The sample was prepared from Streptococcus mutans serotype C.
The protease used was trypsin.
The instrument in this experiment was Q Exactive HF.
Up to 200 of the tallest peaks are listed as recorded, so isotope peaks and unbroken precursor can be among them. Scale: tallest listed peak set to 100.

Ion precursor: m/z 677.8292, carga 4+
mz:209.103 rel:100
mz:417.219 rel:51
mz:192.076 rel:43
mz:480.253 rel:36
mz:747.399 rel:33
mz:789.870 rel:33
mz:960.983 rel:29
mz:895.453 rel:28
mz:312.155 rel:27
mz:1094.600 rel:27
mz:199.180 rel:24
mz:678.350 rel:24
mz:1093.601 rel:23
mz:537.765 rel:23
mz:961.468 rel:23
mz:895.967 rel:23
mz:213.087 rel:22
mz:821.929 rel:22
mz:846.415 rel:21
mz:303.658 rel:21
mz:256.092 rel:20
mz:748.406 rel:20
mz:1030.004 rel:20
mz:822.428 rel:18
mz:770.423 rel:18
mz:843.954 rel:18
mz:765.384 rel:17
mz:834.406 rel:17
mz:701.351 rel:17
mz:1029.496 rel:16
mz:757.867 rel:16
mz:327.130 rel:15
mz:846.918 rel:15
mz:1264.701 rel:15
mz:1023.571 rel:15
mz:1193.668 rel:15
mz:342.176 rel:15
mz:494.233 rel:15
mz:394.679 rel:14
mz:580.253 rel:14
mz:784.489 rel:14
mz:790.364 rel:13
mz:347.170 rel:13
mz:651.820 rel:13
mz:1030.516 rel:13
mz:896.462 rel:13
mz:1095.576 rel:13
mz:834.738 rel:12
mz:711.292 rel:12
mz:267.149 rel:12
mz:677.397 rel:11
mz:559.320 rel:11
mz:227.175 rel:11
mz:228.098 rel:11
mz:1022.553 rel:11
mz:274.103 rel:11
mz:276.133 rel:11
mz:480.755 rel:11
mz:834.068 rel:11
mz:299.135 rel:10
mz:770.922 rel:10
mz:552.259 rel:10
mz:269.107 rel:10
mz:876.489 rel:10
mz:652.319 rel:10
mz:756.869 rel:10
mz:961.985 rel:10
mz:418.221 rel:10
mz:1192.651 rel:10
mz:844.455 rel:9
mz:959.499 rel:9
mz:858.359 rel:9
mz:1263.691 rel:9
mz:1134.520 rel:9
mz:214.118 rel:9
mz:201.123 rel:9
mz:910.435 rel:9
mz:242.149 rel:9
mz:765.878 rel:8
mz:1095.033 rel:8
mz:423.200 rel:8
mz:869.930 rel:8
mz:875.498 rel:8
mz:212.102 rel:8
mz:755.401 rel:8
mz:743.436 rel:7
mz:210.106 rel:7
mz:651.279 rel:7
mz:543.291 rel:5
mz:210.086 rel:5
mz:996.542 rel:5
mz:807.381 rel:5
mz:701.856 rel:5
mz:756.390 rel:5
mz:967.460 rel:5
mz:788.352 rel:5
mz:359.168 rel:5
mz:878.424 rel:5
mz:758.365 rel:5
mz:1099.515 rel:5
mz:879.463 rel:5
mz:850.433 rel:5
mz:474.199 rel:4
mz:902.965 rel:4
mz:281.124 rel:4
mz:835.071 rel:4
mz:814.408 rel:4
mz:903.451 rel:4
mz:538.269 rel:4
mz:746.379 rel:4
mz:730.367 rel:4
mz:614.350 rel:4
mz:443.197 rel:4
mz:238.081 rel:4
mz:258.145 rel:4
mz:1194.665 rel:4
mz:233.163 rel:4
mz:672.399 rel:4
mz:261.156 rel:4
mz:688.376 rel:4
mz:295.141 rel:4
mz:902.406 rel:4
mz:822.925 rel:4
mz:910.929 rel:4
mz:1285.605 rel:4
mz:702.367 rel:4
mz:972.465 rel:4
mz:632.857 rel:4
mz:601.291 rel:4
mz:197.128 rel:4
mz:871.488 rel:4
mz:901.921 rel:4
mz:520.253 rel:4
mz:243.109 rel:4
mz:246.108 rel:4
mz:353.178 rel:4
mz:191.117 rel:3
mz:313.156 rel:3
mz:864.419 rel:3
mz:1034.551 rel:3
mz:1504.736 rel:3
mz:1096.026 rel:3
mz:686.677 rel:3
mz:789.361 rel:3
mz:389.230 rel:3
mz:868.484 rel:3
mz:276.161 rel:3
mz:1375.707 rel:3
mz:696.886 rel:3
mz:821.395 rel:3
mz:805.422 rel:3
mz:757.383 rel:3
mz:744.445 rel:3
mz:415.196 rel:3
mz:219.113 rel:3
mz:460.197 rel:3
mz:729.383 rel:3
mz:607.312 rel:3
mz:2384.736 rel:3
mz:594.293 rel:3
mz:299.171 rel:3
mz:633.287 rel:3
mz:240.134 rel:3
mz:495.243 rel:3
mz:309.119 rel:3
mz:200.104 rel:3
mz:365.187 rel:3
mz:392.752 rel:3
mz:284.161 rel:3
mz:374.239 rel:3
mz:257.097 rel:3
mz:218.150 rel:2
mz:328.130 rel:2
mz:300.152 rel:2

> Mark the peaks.
- 417.219: y4+
- 633.287: y6+ +TD
- 746.379: y7+ +L
- 959.499: y9+ +GR
- 480.253: y9++
- 537.765: y10++ +D
- 651.820: y12++ +LD
- 701.351: y13++ +V
- 765.384: y14++ +Q
- 821.929: y15++ +L
- 895.453: y16++ +F
- 960.983: y17++ +M
- 1029.496: y18++ +H
- 686.677: y18+++
- 1095.033: y19++ +M
- 730.367: y19+++
- 834.068: y22+++ +PDV
- 209.103: b2+ +AH
- 520.253: b5+ +PDV
- 651.279: b6+ +M
- 788.352: b7+ +H
- 394.679: b7++
- 460.197: b8++ +M
- 1285.605: y12-NH3+
- 756.390: y14-H2O++
- 756.869: y14-NH3++
- 243.109: int(GQG)
- 256.092: int(TDG-H2O)
- 274.103: int(TDG)
- 312.155: int(PDV)
- 443.197: int(PDVM)
- 580.253: int(PDVMH)
- 711.292: int(PDVMHM)
- 210.106: b2+ isotope
- 257.097: int(TDG-H2O) isotope
- 313.156: int(PDV) isotope
- 418.221: y4+ isotope
- 480.755: y9++ isotope
- 538.269: y10++ isotope
- 652.319: y12++ isotope
- 701.856: y13++ isotope
- 789.361: b7+ isotope
- 822.428: y15++ isotope
- 822.925: y15++ 2nd isotope
- 834.406: y22+++ isotope
- 834.738: y22+++ 2nd isotope
- 835.071: y22+++ 3rd isotope
- 1030.004: y18++ isotope

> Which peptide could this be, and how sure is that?
AHPDVMHMFLQVLDDGRLTDGQGR
Certainty: very high, 99%

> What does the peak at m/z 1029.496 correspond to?
The ion at m/z 1029.496 is y18++, corresponding to the last 18 residues (HMFLQVLDDGRLTDGQGR), charge 2+.

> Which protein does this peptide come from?
ATP-dependent Clp protease ATP-binding subunit (IGS65_005135, A0AAX1JZI0), residues 565 to 588.